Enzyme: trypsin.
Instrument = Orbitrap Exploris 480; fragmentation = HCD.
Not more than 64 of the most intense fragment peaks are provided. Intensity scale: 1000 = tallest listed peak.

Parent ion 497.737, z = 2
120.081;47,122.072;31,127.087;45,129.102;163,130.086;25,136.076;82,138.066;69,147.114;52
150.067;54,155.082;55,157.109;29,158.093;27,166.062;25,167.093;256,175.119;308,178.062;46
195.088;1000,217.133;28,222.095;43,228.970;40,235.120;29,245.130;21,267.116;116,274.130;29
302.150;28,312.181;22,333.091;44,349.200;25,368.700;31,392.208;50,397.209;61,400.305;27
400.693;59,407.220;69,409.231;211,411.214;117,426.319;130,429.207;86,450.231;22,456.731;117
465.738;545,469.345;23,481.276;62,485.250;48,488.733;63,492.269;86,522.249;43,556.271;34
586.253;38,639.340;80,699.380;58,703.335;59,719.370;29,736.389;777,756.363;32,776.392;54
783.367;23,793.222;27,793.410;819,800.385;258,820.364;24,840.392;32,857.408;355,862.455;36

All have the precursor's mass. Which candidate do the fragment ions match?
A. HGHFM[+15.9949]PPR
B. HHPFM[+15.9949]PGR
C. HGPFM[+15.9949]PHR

C, HGPFM[+15.9949]PHR. Matching the b and y ions to the spectrum gives 7 for A, 4 for B and 12 for C.

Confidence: 99%
Assignments:
120.081,Imm-F
127.087,int GP-28
155.082,int GP
157.109,y1-18
158.093,y1-17
167.093,a2
175.119,y1
195.088,b2
217.133,int PF-28
235.120,int PH
245.130,int PF
274.130,b3-18
302.150,int GPF
312.181,y2
368.700,y6-64(2+)
392.208,y3-17
397.209,y7-64(2+)
400.693,y6(2+)
409.231,y3
429.207,y7(2+)
465.738,prec-64(2+)
488.733,prec-18(2+)
492.269,y4-64
522.249,b5-64
556.271,y4
586.253,b5
639.340,y5-64
703.335,y5
736.389,y6-64
756.363,b7-64
783.367,y6-17
793.410,y7-64
800.385,y6
820.364,b7
840.392,y7-17
857.408,y7